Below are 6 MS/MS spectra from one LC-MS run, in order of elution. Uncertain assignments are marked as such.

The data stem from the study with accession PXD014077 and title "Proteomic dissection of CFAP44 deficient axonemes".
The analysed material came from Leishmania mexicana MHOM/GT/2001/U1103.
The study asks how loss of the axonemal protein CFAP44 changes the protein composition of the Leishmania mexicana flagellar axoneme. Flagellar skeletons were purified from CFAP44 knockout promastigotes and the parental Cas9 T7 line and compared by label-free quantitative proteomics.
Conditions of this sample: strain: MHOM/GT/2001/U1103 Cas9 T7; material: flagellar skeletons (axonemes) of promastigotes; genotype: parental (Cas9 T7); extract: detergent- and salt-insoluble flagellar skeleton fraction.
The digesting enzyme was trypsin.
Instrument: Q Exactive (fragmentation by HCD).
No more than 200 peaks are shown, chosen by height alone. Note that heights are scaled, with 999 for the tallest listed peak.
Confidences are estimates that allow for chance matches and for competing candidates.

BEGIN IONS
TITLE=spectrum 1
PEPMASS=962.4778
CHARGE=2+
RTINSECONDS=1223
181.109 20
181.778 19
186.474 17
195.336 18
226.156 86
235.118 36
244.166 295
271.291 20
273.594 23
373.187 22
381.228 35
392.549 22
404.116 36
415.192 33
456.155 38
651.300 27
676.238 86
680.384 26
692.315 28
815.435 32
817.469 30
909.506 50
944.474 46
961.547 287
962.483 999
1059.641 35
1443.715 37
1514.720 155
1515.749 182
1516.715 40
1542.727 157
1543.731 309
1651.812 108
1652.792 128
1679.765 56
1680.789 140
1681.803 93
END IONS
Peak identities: 244.166 is y2, 381.228 is y3, 1059.641 is y10, 415.192 is b5, 651.300 is b13^2, 1542.727 is b16, 1679.765 is b17, 226.156 is y2-H2O, 692.315 is b14-NH3^2, 1543.731 is b16 isotope
Best match: ASAGQC[Carbamidomethyl]SSDRPLAVAAHPK as its M+1 isotope
Match confidence: 0.90

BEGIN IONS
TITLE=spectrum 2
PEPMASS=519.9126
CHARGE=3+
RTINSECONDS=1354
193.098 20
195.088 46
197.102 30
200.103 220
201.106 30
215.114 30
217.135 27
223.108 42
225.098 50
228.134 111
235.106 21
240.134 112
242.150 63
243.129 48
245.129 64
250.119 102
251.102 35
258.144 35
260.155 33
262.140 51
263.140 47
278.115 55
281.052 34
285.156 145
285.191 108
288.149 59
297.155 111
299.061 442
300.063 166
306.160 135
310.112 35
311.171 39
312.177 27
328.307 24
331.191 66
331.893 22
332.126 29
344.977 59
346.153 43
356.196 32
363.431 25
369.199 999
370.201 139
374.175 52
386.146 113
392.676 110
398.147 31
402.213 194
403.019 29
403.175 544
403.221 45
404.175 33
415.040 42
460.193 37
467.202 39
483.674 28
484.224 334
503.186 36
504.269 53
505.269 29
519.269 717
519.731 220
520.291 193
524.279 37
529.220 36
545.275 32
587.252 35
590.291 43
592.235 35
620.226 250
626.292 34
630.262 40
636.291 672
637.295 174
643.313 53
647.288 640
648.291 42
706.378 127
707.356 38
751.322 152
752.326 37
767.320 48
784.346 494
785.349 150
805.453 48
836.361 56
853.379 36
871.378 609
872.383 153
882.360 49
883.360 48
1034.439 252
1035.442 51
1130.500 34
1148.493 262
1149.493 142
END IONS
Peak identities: 369.199 is y3, 484.224 is y4, 647.288 is y5, 784.346 is y6, 392.676 is y6^2, 871.378 is y7, 1034.439 is y8, 1148.493 is y9, 240.134 is b3, 297.155 is b4, 524.279 is b6, 467.202 is y4-NH3, 630.262 is y5-NH3, 767.320 is y6-NH3, 195.088 is GH internal, 197.102 is SH-CO internal, 200.103 is AAG internal, 223.108 is YS-CO internal, 225.098 is SH internal, 228.134 is LN internal, 242.150 is AGL internal, 250.119 is NY-CO internal, 251.102 is YS internal, 278.115 is NY internal, 285.156 is GLN internal, 310.112 is DGH internal, 503.186 is SHYD internal, 201.106 is AAG internal isotope, 370.201 is y3 isotope, 648.291 is y5 isotope, 785.349 is y6 isotope, 872.383 is y7 isotope, 1035.442 is y8 isotope, 1149.493 is y9 isotope
Best match: PAAGLNYSHYDGHR
Match confidence: 0.99

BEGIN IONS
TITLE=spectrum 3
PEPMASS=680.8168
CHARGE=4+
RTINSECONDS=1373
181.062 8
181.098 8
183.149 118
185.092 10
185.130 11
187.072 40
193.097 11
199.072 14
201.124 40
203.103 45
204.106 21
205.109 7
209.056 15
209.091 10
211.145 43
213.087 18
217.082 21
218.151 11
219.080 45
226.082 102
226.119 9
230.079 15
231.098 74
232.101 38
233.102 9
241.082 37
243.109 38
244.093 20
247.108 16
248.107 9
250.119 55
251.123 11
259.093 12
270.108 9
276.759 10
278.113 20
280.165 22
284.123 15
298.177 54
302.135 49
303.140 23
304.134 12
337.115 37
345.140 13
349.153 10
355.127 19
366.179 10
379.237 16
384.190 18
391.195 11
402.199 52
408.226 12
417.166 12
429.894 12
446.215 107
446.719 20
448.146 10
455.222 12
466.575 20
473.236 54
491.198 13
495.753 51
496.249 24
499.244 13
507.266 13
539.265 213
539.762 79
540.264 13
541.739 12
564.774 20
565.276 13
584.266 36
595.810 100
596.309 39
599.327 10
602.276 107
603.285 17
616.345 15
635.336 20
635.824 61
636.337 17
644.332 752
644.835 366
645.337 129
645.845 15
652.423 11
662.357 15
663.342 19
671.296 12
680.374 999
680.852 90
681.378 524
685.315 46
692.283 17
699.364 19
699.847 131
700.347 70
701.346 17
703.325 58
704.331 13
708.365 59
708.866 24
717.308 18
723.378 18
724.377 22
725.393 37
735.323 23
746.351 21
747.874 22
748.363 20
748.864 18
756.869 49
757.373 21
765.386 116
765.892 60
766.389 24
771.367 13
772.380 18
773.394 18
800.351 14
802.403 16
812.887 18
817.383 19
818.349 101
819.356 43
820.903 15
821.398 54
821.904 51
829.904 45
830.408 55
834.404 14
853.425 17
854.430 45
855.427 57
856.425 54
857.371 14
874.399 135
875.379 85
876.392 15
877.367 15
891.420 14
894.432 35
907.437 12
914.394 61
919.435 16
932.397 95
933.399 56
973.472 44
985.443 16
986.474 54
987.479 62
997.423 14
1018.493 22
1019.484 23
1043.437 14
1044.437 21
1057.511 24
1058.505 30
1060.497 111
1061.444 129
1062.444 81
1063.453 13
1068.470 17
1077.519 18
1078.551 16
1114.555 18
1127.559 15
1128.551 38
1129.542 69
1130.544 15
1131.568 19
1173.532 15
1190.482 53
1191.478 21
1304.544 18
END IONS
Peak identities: 834.404 is y7, 891.420 is y8, 446.215 is y8^2, 495.753 is y9^2, 1077.519 is y10, 539.265 is y10^2, 595.810 is y11^2, 644.332 is y12^2, 429.894 is y12^3, 708.365 is y13^2, 765.386 is y14^2, 829.904 is y15^2, 894.432 is y16^2, 402.199 is b4, 473.236 is b5, 602.276 is b6, 703.325 is b7, 818.349 is b8, 875.379 is b9, 932.397 is b10, 1061.444 is b11, 1190.482 is b12, 1304.544 is b13, 746.351 is y6-NH3, 817.383 is y7-NH3, 874.399 is y8-NH3, 973.472 is y9-NH3, 1060.497 is y10-NH3, 635.336 is y12-H2O^2, 635.824 is y12-NH3^2, 699.364 is y13-H2O^2, 699.847 is y13-NH3^2, 756.869 is y14-NH3^2, 820.903 is y15-H2O^2, 821.398 is y15-NH3^2, 384.190 is b4-H2O, 455.222 is b5-H2O, 584.266 is b6-H2O, 685.315 is b7-H2O, 800.351 is b8-H2O, 857.371 is b9-H2O, 914.394 is b10-H2O, 1043.437 is b11-H2O, 183.149 is PI-CO internal, 187.072 is DA internal, 199.072 is TD-H2O internal, 201.124 is IS internal, 203.103 is ET-CO internal, 211.145 is PI internal, 213.087 is ET-H2O internal, 217.082 is TD internal, 226.082 is EN-H2O internal, 226.119 is QP internal, 230.079 is DGG internal, 231.098 is ET internal, 241.082 is EE-H2O internal, 243.109 is NQ internal, 244.093 is EN internal, 259.093 is EE internal, 280.165 is PIS-H2O internal, 284.123 is AET-H2O internal, 298.177 is PIS internal, 302.135 is AET internal, 345.140 is GTDA internal, 303.140 is AET internal isotope, 446.719 is y8^2 isotope, 596.309 is y11^2 isotope, 603.285 is b6 isotope, 644.835 is y12^2 isotope, 645.337 is y12^2 2nd isotope, 645.845 is y12^2 3rd isotope, 700.347 is y13-NH3^2 isotope, 704.331 is b7 isotope, 708.866 is y13^2 isotope, 757.373 is y14-NH3^2 isotope, 765.892 is y14^2 isotope, 766.389 is y14^2 2nd isotope, 819.356 is b8 isotope, 821.904 is y15-NH3^2 isotope, 830.408 is y15^2 isotope, 933.399 is b10 isotope, 1044.437 is b11-H2O isotope, 1062.444 is b11 isotope, 1063.453 is b11 2nd isotope, 1191.478 is b12 isotope
Best match: KGTDAETDGGEENQPISVGAC[Carbamidomethyl]ASNRR as its M+1 isotope
Match confidence: 0.99

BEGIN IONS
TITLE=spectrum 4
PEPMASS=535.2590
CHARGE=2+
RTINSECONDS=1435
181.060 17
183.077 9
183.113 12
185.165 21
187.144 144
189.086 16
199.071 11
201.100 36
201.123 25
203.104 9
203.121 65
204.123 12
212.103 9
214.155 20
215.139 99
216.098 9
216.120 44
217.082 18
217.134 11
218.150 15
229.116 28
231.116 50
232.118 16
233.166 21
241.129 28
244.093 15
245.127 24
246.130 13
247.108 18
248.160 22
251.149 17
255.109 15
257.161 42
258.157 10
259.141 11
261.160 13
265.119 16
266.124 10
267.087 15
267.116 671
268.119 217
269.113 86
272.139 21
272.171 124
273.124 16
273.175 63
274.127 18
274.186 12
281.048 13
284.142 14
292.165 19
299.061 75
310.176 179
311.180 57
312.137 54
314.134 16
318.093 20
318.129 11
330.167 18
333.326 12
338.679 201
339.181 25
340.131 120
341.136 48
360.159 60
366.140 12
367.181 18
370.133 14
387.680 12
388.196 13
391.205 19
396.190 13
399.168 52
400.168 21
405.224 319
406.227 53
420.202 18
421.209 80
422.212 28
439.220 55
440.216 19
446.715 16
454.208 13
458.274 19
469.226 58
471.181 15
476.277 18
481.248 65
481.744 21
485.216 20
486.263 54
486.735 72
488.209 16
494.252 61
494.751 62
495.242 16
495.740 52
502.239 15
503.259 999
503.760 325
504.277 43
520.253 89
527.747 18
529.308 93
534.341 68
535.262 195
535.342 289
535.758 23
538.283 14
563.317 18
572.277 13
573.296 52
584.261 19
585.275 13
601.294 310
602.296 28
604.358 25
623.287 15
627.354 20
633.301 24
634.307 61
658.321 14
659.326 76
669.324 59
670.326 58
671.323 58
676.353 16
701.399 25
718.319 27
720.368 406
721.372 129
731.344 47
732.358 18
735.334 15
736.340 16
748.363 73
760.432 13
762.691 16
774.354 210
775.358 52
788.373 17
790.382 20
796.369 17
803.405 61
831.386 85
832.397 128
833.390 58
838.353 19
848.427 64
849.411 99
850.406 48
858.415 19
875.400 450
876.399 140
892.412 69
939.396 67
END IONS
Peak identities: 469.226 is y3, 584.261 is y4, 215.139 is b2, 330.167 is b3, 486.263 is b4, 601.294 is b5, 748.363 is b6, 258.157 is y2-CH4SO, 405.224 is y3-CH4SO, 520.253 is y4-CH4SO, 676.353 is y5-CH4SO, 838.353 is y6-NH3, 939.396 is y7-NH3, 731.344 is b6-NH3, 187.144 is a2, 458.274 is a4, 573.296 is a5, 720.368 is a6, 503.259 is precursor-CH4SO^2, 535.262 is precursor^2, 406.227 is y3-CH4SO isotope, 503.760 is precursor-CH4SO^2 isotope, 602.296 is b5 isotope, 721.372 is a6 isotope
Best match: ITDRDFM[Oxidation]R
Match confidence: 0.45

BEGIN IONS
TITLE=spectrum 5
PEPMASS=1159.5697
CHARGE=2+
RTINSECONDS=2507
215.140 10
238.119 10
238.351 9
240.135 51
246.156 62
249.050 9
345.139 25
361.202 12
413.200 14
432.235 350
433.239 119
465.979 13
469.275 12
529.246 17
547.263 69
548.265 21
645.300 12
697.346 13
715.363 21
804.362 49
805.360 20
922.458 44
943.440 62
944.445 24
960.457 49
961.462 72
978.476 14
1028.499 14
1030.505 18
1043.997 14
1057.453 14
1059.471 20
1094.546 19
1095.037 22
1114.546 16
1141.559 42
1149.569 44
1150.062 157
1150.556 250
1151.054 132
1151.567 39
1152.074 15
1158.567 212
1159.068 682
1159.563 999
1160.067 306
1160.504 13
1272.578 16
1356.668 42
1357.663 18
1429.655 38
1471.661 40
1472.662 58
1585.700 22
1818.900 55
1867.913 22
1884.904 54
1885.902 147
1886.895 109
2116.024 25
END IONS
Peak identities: 361.202 is y2, 432.235 is y3, 547.263 is y4, 804.362 is y6, 960.457 is y7, 715.363 is b6, 1356.668 is b12, 1884.904 is b16, 978.476 is b17^2, 529.246 is y4-H2O, 943.440 is y7-NH3, 1471.661 is y12-NH3, 240.135 is b2-H2O, 697.346 is b6-H2O, 1149.569 is precursor-H2O^2, 1150.062 is precursor-NH3^2, 1158.567 is precursor^2, 345.139 is SEQ internal, 433.239 is y3 isotope, 548.265 is y4 isotope, 805.360 is y6 isotope, 944.445 is y7-NH3 isotope, 961.462 is y7 isotope, 1150.556 is precursor-NH3^2 isotope, 1151.054 is precursor-NH3^2 2nd isotope, 1159.068 is precursor^2 isotope, 1159.563 is precursor^2 2nd isotope, 1160.067 is precursor^2 3rd isotope, 1357.663 is b12 isotope, 1472.662 is y12-NH3 isotope, 1885.902 is b16 isotope, 1886.895 is b16 2nd isotope
Best match: EKSEQLIAENVDRQEDAWR as its M+2 isotope
Match confidence: 0.75
Other contenders: EKSEQLIAENVDRQ[Deamidated]EDAWR as its M+1 isotope (0.10); EKSEQLIAEN[Deamidated]VDRQEDAWR as its M+1 isotope (0.05)
Either deamidation, or the instrument picked a heavier isotope.

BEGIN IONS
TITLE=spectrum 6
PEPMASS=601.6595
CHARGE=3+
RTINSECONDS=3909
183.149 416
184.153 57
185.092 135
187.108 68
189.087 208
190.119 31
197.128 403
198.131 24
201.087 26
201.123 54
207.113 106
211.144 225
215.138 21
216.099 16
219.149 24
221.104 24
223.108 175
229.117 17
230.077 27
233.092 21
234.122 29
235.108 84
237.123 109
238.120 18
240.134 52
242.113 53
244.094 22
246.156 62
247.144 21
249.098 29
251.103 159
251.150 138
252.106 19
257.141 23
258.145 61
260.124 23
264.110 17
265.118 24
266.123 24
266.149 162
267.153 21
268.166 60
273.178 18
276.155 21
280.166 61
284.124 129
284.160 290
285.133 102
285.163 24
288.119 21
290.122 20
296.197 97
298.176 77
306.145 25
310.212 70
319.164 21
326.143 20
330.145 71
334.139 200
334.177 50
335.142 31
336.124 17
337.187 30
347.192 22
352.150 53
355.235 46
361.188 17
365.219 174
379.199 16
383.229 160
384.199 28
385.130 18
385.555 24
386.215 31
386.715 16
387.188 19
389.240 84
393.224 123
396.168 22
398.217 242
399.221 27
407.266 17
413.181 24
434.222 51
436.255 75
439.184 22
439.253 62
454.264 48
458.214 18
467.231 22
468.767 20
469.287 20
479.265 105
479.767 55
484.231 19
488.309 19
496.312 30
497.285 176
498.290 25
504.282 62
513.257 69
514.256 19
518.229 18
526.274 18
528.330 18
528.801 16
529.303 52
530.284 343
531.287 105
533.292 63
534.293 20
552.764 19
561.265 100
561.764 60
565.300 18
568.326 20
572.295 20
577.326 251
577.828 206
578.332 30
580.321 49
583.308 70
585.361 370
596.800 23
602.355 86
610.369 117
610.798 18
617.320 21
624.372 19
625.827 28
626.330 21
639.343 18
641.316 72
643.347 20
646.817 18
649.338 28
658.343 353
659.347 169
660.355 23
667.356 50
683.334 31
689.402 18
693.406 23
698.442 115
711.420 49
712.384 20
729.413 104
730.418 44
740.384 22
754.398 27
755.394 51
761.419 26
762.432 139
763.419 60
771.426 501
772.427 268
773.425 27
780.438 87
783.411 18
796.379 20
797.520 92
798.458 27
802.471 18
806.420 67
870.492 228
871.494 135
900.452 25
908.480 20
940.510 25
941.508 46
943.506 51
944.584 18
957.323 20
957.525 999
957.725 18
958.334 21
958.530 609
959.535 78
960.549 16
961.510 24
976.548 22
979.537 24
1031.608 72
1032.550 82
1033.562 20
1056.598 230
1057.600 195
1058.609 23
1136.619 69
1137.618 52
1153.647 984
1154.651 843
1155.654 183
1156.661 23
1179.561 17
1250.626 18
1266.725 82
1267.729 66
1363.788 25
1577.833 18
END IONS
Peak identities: 246.156 is y2, 393.224 is y3, 530.284 is y4, 658.343 is y5, 771.426 is y6, 386.215 is y6^2, 870.492 is y7, 957.525 is y8, 479.265 is y8^2, 1056.598 is y9, 528.801 is y9^2, 1153.647 is y10, 577.326 is y10^2, 1266.725 is y11, 1363.788 is y12, 189.087 is b2, 352.150 is b3, 439.184 is b4, 513.257 is y4-NH3, 641.316 is y5-NH3, 754.398 is y6-NH3, 940.510 is y8-NH3, 1136.619 is y10-NH3, 568.326 is y10-H2O^2, 334.139 is b3-H2O, 518.229 is b5-H2O, 183.149 is PL-CO internal, 185.092 is SP internal, 187.108 is VS internal, 197.128 is PV internal, 211.144 is PL internal, 223.108 is YS-CO internal, 233.092 is YS-H2O internal, 237.123 is TY-CO internal, 251.103 is YS internal, 257.141 is HF-CO internal, 265.118 is TY internal, 266.123 is QH internal, 266.149 is PVS-H2O internal, 280.166 is SPL-H2O internal, 284.160 is PVS internal, 285.133 is HF internal, 298.176 is SPL internal, 310.212 is LPV internal, 383.229 is PVSV internal, 407.266 is PLPV internal, 484.231 is QHFA internal, 496.312 is PVSVI internal, 526.274 is IQHF internal, 624.372 is PVSVIQ internal, 184.153 is PL-CO internal isotope, 198.131 is PV internal isotope, 252.106 is YS internal isotope, 267.153 is PVS-H2O internal isotope, 285.163 is PVS internal isotope, 335.142 is b3-H2O isotope, 386.715 is y6^2 isotope, 479.767 is y8^2 isotope, 514.256 is y4-NH3 isotope, 529.303 is y9^2 isotope, 531.287 is y4 isotope, 577.828 is y10^2 isotope, 578.332 is y10^2 2nd isotope, 659.347 is y5 isotope, 660.355 is y5 2nd isotope, 772.427 is y6 isotope, 773.425 is y6 2nd isotope, 871.494 is y7 isotope, 941.508 is y8-NH3 isotope, 958.530 is y8 isotope, 959.535 is y8 2nd isotope, 1057.600 is y9 isotope, 1058.609 is y9 2nd isotope, 1137.618 is y10-NH3 isotope, 1154.651 is y10 isotope, 1155.654 is y10 2nd isotope, 1156.661 is y10 3rd isotope, 1267.729 is y11 isotope
Best match: STYSPLPVSVIQHFAR as its M+1 isotope
Match confidence: 0.99